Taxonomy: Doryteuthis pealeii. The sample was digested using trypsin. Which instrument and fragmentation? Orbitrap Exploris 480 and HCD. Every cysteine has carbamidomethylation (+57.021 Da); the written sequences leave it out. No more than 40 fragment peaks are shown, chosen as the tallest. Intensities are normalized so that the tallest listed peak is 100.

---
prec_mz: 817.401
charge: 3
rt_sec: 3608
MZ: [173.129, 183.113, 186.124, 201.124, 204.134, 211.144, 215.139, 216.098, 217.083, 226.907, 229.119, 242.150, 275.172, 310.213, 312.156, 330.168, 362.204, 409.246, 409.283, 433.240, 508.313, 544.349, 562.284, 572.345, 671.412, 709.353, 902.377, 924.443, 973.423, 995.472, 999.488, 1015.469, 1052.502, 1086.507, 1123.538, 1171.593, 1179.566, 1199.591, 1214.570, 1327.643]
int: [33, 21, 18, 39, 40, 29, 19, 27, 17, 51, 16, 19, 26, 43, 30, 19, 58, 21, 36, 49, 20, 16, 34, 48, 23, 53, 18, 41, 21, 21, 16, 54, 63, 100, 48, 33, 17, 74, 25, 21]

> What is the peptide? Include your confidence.
ISELDDRADALQAGASQFEASAGK, 0.99

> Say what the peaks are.
- 1086.507: b10+
- 1199.591: b11+
- 1052.502: y11+
- 362.204: y4+
- 1015.469: b9+
- 709.353: y7+
- 433.240: y5+
- 1123.538: y12+
- 924.443: y9+
- 204.134: y2+
- 201.124: b2+
- 562.284: y6+
- 1171.593: a11+
- 173.129: a2+
- 312.156: b3-H2O+
- 216.098: internal SQ
- 275.172: y3+
- 183.113: b2-H2O+
- 1327.643: b12+
- 995.472: y10+
- 330.168: b3+
- 242.150: internal LQ
- 186.124: y2-H2O+
- 217.083: internal SE
- 229.119: internal LD